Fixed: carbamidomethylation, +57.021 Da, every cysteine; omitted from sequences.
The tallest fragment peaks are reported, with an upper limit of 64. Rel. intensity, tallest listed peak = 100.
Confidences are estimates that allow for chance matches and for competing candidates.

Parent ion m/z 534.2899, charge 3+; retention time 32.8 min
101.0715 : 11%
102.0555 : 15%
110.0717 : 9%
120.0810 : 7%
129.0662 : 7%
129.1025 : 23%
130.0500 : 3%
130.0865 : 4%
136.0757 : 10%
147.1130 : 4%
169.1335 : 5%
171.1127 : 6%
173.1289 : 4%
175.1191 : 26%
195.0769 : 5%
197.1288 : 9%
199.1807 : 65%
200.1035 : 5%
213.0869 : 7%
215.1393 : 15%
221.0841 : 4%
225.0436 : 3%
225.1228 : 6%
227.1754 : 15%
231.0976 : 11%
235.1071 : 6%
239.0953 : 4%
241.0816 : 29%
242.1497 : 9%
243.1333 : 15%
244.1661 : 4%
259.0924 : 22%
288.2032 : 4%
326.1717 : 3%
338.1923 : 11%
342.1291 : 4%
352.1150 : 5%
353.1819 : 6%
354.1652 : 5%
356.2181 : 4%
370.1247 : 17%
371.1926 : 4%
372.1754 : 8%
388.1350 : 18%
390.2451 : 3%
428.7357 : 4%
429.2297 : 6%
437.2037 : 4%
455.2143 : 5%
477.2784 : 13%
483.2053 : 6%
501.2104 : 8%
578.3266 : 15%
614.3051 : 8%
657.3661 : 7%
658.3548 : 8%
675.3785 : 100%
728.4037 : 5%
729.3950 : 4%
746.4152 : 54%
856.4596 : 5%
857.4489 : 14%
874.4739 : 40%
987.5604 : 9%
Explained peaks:
mz,ion
175.1191,y1 +R
390.2451,y3 +SK
477.2784,y4 +S
578.3266,y5 +T
675.3785,y6 +P
338.1923,y6^2
746.4152,y7 +A
874.4739,y8 +Q
987.5604,y9 +I
227.1754,b2 +LL
356.2181,b3 +E
614.3051,b5 +EE
657.3661,y6-H2O
658.3548,y6-NH3
728.4037,y7-H2O
729.3950,y7-NH3
856.4596,y8-H2O
857.4489,y8-NH3
428.7357,y8-H2O^2
429.2297,y8-NH3^2
199.1807,a2
200.1035,internal QA
215.1393,internal LE-CO
225.1228,internal LE-H2O
231.0976,internal EE-CO
241.0816,internal EE-H2O
242.1497,internal IQ
243.1333,internal LE
259.0924,internal EE
353.1819,internal EIQ-H2O
354.1652,internal LEE-H2O
370.1247,internal EEE-H2O
371.1926,internal EIQ
372.1754,internal LEE
388.1350,internal EEE
101.0715,Imm-Q
102.0555,Imm-E
Rank 1: LLEEEIQAPTSSKR (99%)
Elemental formula: C68H117N19O25; Monoisotopic mass: 1599.8468 Da; Mass error: +0.7 ppm; Matched intensity: 79%; Bond coverage: 10 of 13; Protein's organism: Homo sapiens; Observed mass: 1599.848 Da; Order not fixed by the main ion series: S12-K13

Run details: In terms of species, the sample is from Homo sapiens. The sample: strain: HUVEC (primary human umbilical vein endothelial cells); material: endothelial cells; treatment: interleukin 1-beta; extract: nuclear protein fraction; method: label-free DDA, Q Exactive. The digestion used trypsin. Dissociation method: HCD.